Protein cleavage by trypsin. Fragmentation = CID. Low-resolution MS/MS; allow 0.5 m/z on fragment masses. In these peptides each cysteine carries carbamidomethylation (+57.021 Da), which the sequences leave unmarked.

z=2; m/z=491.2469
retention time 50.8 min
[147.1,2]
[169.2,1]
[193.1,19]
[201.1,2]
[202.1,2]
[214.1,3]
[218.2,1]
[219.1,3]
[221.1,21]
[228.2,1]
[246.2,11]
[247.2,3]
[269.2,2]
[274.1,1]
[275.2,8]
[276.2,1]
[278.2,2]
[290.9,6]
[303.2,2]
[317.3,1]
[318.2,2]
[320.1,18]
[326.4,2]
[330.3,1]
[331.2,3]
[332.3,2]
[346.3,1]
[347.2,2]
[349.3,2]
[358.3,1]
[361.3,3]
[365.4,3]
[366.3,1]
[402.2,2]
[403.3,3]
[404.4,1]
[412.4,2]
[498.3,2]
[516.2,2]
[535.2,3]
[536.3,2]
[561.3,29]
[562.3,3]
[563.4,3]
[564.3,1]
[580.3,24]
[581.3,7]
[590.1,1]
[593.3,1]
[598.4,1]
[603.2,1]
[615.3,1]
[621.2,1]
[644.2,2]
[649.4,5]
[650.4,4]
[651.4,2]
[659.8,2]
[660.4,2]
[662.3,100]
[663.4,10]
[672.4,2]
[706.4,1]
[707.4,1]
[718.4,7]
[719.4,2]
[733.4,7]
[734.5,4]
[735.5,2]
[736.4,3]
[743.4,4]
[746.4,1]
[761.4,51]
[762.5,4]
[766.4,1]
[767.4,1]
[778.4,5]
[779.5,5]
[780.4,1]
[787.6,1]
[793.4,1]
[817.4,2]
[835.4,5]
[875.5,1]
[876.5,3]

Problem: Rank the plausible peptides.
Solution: GYVTAEDVK, firm

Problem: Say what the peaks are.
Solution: 193.1 [a2] | 221.1 [b2] | 246.2 [y2] | 320.1 [b3] | 361.3 [y3] | 403.3 [b4-18] | 561.3 [y5] | 562.3 [y5 iso1] | 662.3 [y6] | 663.4 [y6 iso1] | 718.4 [b7-18] | 719.4 [b7-18 iso1] | 736.4 [b7] | 743.4 [y7-18] | 761.4 [y7] | 762.5 [y7 iso1] | 817.4 [b8-18] | 835.4 [b8]